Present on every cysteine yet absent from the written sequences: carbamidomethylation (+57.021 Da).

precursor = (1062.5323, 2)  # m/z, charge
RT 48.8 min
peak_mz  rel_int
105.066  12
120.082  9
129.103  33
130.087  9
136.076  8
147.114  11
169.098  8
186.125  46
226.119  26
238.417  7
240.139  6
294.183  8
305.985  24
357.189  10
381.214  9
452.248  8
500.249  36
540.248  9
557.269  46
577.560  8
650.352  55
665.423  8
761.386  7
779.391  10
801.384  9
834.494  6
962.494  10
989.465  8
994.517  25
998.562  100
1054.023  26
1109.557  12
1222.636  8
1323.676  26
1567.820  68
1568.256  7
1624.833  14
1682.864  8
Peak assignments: no ion series assigned
Top hit: unknown
Measured neutral mass: 2123.050 Da

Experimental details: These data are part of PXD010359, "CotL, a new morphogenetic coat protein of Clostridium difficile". In terms of species, the sample is from Clostridioides difficile 630. Experimental condition: strain: 630; material: spores; extract: total spore proteins, urea 8 M. Peptides were produced with trypsin as the protease. Which instrument and fragmentation? Q Exactive HF and HCD.